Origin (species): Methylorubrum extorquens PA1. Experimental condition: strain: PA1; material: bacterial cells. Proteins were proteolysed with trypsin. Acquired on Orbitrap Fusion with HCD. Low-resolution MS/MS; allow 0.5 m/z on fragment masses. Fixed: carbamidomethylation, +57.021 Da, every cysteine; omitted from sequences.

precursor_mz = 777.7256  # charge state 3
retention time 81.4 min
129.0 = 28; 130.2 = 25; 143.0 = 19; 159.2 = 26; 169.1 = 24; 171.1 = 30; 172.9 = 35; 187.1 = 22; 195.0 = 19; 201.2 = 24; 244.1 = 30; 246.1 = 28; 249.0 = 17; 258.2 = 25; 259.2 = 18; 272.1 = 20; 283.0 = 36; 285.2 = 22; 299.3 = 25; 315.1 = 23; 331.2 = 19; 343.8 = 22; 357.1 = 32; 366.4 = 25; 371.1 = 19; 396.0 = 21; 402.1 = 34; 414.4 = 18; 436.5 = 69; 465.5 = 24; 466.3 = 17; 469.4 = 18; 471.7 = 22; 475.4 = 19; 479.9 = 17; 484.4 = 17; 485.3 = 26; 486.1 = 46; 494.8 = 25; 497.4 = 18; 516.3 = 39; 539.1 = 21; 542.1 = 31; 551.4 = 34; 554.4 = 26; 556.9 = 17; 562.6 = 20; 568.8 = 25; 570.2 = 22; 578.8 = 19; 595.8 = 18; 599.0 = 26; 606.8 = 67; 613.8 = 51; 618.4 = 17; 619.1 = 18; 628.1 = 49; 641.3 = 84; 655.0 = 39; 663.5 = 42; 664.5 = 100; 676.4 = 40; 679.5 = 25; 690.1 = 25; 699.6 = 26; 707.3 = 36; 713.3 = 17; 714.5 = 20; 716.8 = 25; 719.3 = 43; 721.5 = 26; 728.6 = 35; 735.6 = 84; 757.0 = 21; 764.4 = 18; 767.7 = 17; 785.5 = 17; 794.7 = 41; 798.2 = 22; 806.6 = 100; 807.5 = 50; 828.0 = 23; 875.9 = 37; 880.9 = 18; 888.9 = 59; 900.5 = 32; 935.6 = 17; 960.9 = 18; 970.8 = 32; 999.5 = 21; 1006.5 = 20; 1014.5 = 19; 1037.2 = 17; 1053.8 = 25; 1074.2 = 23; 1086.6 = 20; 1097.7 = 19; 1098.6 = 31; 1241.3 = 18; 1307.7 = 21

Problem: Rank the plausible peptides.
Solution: {"LGGSSVYHVPADAAAEAALDAAFK": "very strong, 99%"}

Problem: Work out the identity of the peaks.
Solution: 171.1 (b2); 436.5 (y4); 551.4 (y5); 619.1 (b13-H2O++); 628.1 (b13++); 663.5 (b14++); 664.5 (y6 or b7); 690.1 (b15-H2O++); 716.8 (y15++); 735.6 (y7); 806.6 (y8); 807.5 (y8 M+1); 900.5 (b9); 935.6 (y9); 1006.5 (y10)

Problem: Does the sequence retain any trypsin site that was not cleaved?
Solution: Missed cleavages: none.

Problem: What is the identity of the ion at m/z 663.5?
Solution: m/z 663.5: b14++, the first 14 residues (LGGSSVYHVPADAA), charge 2+.

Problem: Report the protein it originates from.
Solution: AFG1 family ATPase (KEC54_04670, A0AAX3WK54), residues 234 to 257.

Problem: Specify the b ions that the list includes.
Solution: b2, b9, b13 and b14.